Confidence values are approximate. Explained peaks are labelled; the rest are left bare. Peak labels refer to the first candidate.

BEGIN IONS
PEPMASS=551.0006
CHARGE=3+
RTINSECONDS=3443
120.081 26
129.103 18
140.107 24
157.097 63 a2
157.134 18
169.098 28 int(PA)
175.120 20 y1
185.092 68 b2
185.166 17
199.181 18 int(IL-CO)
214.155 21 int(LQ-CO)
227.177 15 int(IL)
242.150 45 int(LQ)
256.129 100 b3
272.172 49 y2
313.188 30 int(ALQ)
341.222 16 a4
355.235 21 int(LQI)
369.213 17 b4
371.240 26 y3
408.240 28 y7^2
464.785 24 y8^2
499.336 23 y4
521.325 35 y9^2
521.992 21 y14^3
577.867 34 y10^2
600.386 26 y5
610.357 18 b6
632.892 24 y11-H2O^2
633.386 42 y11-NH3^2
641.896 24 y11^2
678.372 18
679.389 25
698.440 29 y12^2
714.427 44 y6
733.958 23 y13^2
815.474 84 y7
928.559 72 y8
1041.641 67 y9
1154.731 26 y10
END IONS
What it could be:
1. SPALQILLTNTKVPR, 0.99
Modifications: none | Backbone bonds with an ion: 14 of 14 | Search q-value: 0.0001 | Measured neutral mass: 1649.980 Da | Order not shown by the fragments: none

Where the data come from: The sample comes from Homo sapiens. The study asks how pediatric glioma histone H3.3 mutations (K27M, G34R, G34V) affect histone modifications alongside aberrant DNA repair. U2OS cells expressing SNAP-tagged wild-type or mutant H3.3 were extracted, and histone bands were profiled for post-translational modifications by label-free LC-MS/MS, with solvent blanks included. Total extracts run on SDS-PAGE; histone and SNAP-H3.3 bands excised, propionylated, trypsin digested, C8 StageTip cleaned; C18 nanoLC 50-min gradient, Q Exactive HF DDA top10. The sample: strain: U2OS; material: cells (histone gel bands from total extract). The protease here was trypsin. Spectra were recorded on Q Exactive HF using HCD fragmentation.